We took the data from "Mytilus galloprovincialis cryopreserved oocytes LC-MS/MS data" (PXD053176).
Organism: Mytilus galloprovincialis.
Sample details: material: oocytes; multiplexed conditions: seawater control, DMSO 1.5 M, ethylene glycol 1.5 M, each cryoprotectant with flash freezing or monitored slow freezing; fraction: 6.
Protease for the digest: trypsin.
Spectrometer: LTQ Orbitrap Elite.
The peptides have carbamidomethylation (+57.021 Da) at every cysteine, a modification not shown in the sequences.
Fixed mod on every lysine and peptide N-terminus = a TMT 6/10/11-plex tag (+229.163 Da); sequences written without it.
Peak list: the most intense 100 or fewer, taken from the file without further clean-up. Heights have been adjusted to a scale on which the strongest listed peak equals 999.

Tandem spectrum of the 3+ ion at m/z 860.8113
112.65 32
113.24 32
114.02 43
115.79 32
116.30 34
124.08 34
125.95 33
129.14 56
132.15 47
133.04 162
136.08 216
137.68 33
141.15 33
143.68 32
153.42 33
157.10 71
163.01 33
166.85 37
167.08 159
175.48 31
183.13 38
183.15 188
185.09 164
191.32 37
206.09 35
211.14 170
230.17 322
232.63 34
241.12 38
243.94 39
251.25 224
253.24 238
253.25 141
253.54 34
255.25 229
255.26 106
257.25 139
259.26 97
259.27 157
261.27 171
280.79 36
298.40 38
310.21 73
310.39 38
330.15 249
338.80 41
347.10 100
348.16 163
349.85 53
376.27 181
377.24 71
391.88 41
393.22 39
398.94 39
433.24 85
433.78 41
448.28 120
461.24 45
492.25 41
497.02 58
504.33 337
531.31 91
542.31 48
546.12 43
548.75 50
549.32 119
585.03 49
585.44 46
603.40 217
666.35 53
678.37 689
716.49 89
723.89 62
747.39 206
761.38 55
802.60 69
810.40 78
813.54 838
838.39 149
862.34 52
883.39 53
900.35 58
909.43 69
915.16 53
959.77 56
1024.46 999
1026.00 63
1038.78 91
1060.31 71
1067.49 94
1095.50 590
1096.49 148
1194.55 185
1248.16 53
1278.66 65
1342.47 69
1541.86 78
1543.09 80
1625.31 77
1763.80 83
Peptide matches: {"FATECADAVIPSYIPIVQK": "99%"}
PTMs: only the fixed ones
Molecular formula: C113[13C]8H192N24[15N]2O33S
Monoisotopic mass: 2579.4075 Da
Precursor mass error: +1.8 ppm
Intensity explained: 58%
Bonds covered: 13 of 18
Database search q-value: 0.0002
From protein: coproporphyrinogen oxidase (MGAL_10B032093, A0A8B6FU44)
Position in protein: 284-302
Measured neutral mass: 2579.412 Da
Stretches of unproven order: V9-I14
Fragment ions: 1024.46 b7 | 813.54 y5 | 678.37 b4 | 1095.50 b8 | 504.33 y2 | 230.17 cleaved tag | 330.15 int PSY-H2O | 603.40 y3 | 136.08 Imm-Y | 183.15 int IP-CO | 376.27 y1 | 211.14 int IP | 185.09 int PS | 348.16 int PSY | 133.04 Imm-C(cam) | 167.08 int PS-H2O | 838.39 b5 | 448.28 b2 | 549.32 b3 | 347.10 int CAD | 531.31 b3-H2O | 716.49 y4 | 810.40 a5 | 310.21 int VIP | 157.10 int PS-CO | 377.24 b1 | 909.43 b6 | 129.14 reporter | 461.24 int IPSY